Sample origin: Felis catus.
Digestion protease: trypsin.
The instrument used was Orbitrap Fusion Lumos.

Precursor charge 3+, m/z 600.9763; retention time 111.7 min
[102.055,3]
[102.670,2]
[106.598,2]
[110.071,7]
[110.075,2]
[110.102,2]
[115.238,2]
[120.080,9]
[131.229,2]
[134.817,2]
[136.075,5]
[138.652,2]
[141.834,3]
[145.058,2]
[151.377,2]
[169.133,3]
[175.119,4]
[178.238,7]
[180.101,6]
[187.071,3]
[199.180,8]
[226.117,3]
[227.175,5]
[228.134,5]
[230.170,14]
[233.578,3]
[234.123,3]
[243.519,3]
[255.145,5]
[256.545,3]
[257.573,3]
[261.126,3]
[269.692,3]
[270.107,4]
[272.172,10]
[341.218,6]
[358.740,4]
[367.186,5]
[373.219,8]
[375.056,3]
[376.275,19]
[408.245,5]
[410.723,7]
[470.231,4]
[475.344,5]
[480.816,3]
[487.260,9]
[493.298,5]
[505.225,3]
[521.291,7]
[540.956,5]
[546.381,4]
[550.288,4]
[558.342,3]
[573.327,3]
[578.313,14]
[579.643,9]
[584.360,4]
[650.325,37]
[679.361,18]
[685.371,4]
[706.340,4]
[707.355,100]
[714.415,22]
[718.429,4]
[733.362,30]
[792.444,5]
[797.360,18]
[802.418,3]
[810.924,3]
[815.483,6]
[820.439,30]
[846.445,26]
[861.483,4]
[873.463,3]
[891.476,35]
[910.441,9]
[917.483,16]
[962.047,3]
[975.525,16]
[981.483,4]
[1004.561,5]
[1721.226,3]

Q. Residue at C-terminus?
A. Arginine (R).

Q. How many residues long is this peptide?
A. 14 amino acid residues.

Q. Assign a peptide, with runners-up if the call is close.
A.
* [+229.1629]-GSFGELALM[+15.9949]YNTPR | 99%

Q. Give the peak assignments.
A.
- 175.119: y(1)
- 272.172: y(2)
- 373.219: y(3)
- 487.260: y(4)
- 650.325: y(5)
- 797.360: y(6)
- 910.441: y(7)
- 981.483: y(8)
- 521.291: b(3)
- 578.313: b(4)
- 707.355: b(5)
- 820.439: b(6)
- 891.476: b(7)
- 1004.561: b(8)
- 255.145: y(2)-17
- 470.231: y(4)-17
- 733.362: y(6)-64
- 846.445: y(7)-64
- 917.483: y(8)-64
- 873.463: b(7)-18
- 493.298: a(3)
- 679.361: a(5)
- 792.444: a(6)
- 579.643: precursor-64^3
- 187.071: int(GE)
- 261.126: int(LM[+15.9949])
- 102.055: Imm-E
- 120.080: Imm-F
- 136.075: Imm-Y
- 230.170: tag ion

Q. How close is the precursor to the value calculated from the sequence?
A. The calculated value is m/z 600.9766, and the resulting error is -0.5 ppm.

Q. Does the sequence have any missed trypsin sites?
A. No site was missed.